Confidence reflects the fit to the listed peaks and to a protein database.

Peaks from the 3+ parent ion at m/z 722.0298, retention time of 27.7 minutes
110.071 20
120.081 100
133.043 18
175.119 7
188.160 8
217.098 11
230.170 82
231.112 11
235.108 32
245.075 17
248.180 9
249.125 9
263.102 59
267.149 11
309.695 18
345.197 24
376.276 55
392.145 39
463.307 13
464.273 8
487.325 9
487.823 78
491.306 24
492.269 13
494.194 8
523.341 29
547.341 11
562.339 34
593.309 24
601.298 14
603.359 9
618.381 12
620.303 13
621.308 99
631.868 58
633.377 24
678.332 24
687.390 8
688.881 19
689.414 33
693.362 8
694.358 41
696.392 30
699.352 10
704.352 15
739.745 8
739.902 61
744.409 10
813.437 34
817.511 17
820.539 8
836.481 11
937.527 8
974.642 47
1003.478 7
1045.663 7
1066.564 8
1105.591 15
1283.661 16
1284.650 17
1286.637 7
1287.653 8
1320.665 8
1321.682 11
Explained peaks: y1 +K[+229.1629] 376.276 | y5 974.642 | y5²⁺ 487.823 | y6²⁺ +A 523.341 | y7²⁺ +C[+57.0215] 603.359 | y8²⁺ +G 631.868 | y9²⁺ +E 696.392 | y10²⁺ +S 739.902 | y11²⁺ +F 813.437 | b2 +FD 263.102 | b3 +E 392.145 | y9-H2O²⁺ 687.390 | a2 235.108 | int(DE) 245.075 | immonium F 120.081 | immonium C(cam) 133.043 | cleaved tag 230.170
Candidates, best first: {"FDEFFSEGC[+57.0215]APGSK[+229.1629]K[+229.1629]": "98%"}
Modifications: carbamidomethylation on C9, a TMT 6/10/11-plex tag on K14 and a TMT 6/10/11-plex tag on K15 | Molecular formula: C92[13C]8H148N20[15N]2O29S | Share of listed intensity explained: 50% | Bonds covered: 10 of 14 | Source protein: Serotransferrin (TF, P02787) | Residues: 495-509 | Observed mass: 2163.068 Da | Order not fixed by the main ion series: F1-D2, P11-K14

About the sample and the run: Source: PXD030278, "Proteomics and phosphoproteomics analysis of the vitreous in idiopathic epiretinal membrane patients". Sample species: Homo sapiens. The sample: material: vitreous humor. Digestion was done with trypsin. Mass spectrometer: Orbitrap Exploris 480. Fragmentation method: HCD.